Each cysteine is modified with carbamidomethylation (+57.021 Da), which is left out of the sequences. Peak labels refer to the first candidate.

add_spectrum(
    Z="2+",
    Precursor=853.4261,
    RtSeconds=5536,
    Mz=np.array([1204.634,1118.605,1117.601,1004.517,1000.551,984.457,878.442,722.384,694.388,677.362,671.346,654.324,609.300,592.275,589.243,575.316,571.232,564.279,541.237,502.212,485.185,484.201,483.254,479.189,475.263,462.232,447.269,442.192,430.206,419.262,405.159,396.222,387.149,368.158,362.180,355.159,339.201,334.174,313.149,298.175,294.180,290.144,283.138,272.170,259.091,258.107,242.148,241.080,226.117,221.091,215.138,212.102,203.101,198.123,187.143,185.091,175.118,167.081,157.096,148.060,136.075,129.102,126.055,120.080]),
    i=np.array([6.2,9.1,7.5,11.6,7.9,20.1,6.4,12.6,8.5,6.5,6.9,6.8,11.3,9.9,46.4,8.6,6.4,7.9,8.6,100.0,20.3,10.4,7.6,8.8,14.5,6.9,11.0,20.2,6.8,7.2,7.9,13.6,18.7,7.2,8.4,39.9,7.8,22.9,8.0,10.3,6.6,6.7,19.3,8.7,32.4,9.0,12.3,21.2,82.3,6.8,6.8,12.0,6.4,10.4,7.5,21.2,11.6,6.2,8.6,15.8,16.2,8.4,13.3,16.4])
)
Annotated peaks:
148.060: y1 +E
405.159: y3 +QE
502.212: y4 +P
589.243: y5 +S
984.457: y9
221.091: b2 +YG
334.174: b3 +I
575.316: b5 +IQ
722.384: b6 +F
1004.517: b9 +PNA
1117.601: b10 +I
1204.634: b11 +S
259.091: y2-H2O
387.149: y3-H2O
484.201: y4-H2O
485.185: y4-NH3
571.232: y5-H2O
694.388: a6
157.096: internal SP-CO
167.081: internal SP-H2O
185.091: internal SP
198.123: internal PQ-CO
212.102: internal PN
226.117: internal PQ
242.148: internal IQ
258.107: internal QE
283.138: internal PNA
298.175: internal ISP
313.149: internal SPQ
355.159: internal PQE
396.222: internal PNAI
430.206: internal FPNA
442.192: internal SPQE
483.254: internal PNAIS
120.080: immonium F
136.075: immonium Y
1118.605: b10 isotope
Interpretation: YGIIQFPNAISPQEE 0.99
Mods: none; Elemental formula: C78H116N18O25; Theoretical neutral mass: 1704.8359 Da; Explained intensity: 74%; Backbone bonds with an ion: 9 of 14; Measured neutral mass: 1704.838 Da; Order not shown by the fragments: Y1-G2, I4-Q5, P7-A9, Q13-E14

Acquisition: Organism(s): Saccharomyces cerevisiae. Conditions of this sample: strain: BY4742 derivative; material: purified oligosaccharyltransferase complex; genotype: OST3 complex only (ost6 deletion, OST3 overexpression, OST4-1D4 tag); extract: tryptic peptides, EndoH deglycosylated. The enzyme used for digestion was trypsin. The instrument in this experiment was Q Exactive; ions were fragmented by HCD.